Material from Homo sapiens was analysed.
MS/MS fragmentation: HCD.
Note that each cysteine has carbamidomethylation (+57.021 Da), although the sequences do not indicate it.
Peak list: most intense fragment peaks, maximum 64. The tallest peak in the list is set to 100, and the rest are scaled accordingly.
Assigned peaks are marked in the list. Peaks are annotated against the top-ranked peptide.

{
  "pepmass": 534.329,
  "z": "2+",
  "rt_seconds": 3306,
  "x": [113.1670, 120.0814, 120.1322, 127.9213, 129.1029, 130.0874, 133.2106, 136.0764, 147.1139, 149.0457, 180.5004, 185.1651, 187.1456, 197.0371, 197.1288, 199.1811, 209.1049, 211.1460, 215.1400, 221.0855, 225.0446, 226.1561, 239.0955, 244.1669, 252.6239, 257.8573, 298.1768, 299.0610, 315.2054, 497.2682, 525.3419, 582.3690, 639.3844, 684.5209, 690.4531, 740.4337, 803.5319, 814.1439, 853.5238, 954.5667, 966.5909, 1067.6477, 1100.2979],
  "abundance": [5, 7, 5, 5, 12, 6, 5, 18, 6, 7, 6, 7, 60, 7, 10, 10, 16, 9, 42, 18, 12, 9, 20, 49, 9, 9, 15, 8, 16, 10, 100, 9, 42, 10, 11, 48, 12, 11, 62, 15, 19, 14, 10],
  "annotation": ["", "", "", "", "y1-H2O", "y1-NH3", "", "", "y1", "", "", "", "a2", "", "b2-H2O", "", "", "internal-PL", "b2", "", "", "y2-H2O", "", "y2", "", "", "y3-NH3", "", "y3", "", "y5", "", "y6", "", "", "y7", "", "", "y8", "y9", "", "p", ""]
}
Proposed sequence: ITLTNPLAPK
Certainty: 99%
Modifications: none
Elemental formula: C49H86N12O14
Theoretical neutral mass: 1066.6386 Da
Organism: Homo sapiens
Observed mass: 1066.643 Da
Order taken from the database: P6-L7